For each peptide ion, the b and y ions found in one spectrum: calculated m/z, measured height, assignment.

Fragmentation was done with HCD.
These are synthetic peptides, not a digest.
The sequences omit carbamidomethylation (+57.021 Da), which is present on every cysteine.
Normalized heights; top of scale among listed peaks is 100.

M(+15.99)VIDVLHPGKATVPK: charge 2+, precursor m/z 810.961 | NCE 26
147.113	11	y1
244.166	100	y2
247.111	18	b2
343.234	7	y3
360.195	11	b3
475.222	14	b4
574.291	14	b5
687.375	11	b6
687.909	11	y13 2+
689.382	11	b13 2+
797.488	43	y8
824.433	25	b7
934.547	25	y9
1047.631	14	y10
1146.699	7	y11
1261.726	14	y12
1374.810	7	y13
1377.756	39	b13

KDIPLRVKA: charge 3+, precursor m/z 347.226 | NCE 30
218.150	3	y2
244.129	5	b2
342.232	95	y6 2+
357.213	6	b3
362.229	3	b6 2+
398.774	3	y7 2+
411.763	2	b7 2+
456.287	10	y8 2+
473.319	10	y4
586.404	16	y5
683.456	100	y6
822.520	4	b7

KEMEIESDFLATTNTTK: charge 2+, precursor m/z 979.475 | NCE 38
147.113	37	y1
248.160	75	y2
258.145	58	b2
349.208	52	y3
389.185	44	b3
463.251	52	y4
518.228	50	b4
564.299	92	y5
631.312	46	b5
665.346	100	y6
736.384	100	y7
760.355	19	b6
847.387	19	b7
849.468	38	y8
962.414	42	b8
996.536	40	y9
1109.482	40	b9
1111.563	19	y10
1198.595	44	y11
1222.566	17	b10
1327.638	46	y12
1440.722	17	y13

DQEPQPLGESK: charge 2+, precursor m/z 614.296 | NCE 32
147.113	7	y1
234.145	11	y2
244.093	97	b2
363.187	2	y3
373.135	26	b3
420.209	19	y4
428.232	17	y8 2+
470.188	2	b4
533.293	3	y5
630.346	98	y6
758.404	3	y7
855.457	100	y8
984.500	16	y9
994.448	1	b9

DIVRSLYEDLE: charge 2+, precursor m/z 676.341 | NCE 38
148.060	83	y1
229.118	33	b2
261.145	29	y2
328.187	5	b3
484.288	16	b4
571.320	13	b5
684.404	27	b6
847.467	20	b7
976.510	23	b8
1024.495	1	y8
1091.537	100	b9
1123.563	3	y9

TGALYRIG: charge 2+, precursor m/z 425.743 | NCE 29
159.076	53	b2
189.123	4	y2
230.114	50	b3
311.190	7	y5 2+
331.685	6	b6 2+
343.198	5	b4
345.224	12	y3
346.708	4	y6 2+
388.227	2	b7 2+
508.288	100	y4
621.372	83	y5
662.362	6	b6
692.409	70	y6
749.430	58	y7